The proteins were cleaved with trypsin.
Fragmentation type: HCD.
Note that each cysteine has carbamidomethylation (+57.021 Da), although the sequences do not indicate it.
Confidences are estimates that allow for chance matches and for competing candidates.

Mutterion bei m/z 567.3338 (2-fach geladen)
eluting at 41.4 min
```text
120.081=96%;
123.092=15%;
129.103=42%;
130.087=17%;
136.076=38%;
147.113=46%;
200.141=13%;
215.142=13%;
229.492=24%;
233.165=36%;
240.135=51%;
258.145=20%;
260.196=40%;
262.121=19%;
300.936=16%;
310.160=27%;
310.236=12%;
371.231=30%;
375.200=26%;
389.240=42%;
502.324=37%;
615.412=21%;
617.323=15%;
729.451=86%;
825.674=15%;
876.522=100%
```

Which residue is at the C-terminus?
Residue: lysine (K).

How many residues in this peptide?
Length: 10 residues.

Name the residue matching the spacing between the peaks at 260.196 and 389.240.
They sit 129.044 apart, and that matches glutamate (E) (residue mass 129.043).

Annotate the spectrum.
147.113 y1
260.196 y2
389.240 y3
502.324 y4
615.412 y5
729.451 y6
876.522 y7
258.145 b3
129.103 y1-H2O
130.087 y1-NH3
371.231 y3-H2O
240.135 b3-H2O
262.121 internal FN
120.081 imm F

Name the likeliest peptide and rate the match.
GSLFNLIELK
How sure: almost certain, 99%

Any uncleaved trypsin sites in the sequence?
No missed cleavages.

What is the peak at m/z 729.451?
Peak at m/z 729.451, assigned y6: the last 6 residues (NLIELK), charge 1+.

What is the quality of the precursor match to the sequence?
The error is +3.4 ppm, given a calculated m/z of 567.3319.